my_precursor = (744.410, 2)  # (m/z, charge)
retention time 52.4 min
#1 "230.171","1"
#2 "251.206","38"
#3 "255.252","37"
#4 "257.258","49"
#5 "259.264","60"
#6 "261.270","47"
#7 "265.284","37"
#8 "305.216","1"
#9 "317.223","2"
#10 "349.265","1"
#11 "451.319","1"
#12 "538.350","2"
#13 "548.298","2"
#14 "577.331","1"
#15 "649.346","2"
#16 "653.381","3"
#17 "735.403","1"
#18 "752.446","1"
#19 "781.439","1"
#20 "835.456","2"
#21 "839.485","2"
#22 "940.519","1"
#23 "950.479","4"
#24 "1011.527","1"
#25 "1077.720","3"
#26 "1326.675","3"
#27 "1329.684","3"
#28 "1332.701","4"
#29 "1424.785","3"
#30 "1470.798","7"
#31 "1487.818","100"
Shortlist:
* [TMTpro]-NETSVDSK[TMTpro]	fairly confident
Formula: C50[13C]14H108N12[15N]4O23; Backbone bonds with an ion: 6 of 7; Organism: Cricetulus griseus; Neutral mass: 1486.805 Da; Order taken from the database: N1-E2
Fragment matches:
parent+ 1487.82
b6+ 950.48
y3+ 653.38
y2+ 538.35
y5+ 839.49
b3+ 649.35
b5+ 835.46
b2+ 548.30
parent-H2O++ 735.40
intact tag 305.22
y1+ 451.32
y4+ 752.45
y6+ 940.52

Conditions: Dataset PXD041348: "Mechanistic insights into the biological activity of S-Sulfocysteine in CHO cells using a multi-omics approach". This sample is of Cricetulus griseus origin. The sample: run type: fraction series; strain: CHO-K1 GS; material: cells; extract: tryptic peptides, high pH reversed-phase fraction; fraction: fraction 1. enzyme=trypsin. Measured on timsTOF Pro.